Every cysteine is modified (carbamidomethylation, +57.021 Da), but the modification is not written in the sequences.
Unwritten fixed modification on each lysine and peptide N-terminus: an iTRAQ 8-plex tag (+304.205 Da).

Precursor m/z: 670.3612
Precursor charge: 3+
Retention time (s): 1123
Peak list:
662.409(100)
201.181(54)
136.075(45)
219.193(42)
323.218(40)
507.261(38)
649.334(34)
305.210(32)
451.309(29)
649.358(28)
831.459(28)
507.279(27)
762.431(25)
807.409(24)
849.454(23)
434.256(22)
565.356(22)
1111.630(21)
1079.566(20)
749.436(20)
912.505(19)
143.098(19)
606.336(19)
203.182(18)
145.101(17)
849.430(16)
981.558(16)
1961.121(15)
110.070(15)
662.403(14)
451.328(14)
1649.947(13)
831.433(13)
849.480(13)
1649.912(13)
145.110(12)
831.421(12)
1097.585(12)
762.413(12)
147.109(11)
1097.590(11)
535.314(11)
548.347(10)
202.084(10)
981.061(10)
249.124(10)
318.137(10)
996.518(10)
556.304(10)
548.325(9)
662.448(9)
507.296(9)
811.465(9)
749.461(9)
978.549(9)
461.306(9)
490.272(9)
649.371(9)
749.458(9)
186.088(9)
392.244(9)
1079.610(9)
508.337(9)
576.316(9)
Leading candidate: ETNLSFTYSPNK [0.99]
Formula: C76[13C]14H141N21[15N]2O28 | Intensity explained: 41% | Bonds covered: 10 of 11 | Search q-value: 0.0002 | Source protein: Alpha/beta hydrolase fold-3 domain-containing protein (Ahy_A10g049904, A0A0A7E0N9) | Residues: 28-39 | Taxon: Arachis hypogaea | Neutral mass: 2008.062 Da | Order not shown by the fragments: T2-N3
Marked peaks: 451.309 is y1, 565.356 is y2, 662.409 is y3, 749.436 is y4, 912.505 is y5, 507.279 is y6++, 434.256 is b1, 649.334 is b3, 762.431 is b4, 849.454 is b5, 996.518 is b6, 1097.585 is b7, 548.325 is y2-NH3, 831.459 is b5-H2O, 1079.566 is b7-H2O, 507.296 is a2, 136.075 is immonium Y, 305.210 is cleaved tag

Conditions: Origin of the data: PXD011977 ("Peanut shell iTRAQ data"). This sample is of Arachis hypogaea origin. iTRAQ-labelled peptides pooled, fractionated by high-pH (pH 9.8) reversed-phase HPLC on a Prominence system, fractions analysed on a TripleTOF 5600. Recorded for this sample: run type: fraction series; material: shell; extract: high-pH reversed-phase peptide fraction; itraq channels: mixed treatment conditions. Digestion protease: trypsin. Instrument used: TripleTOF 5600.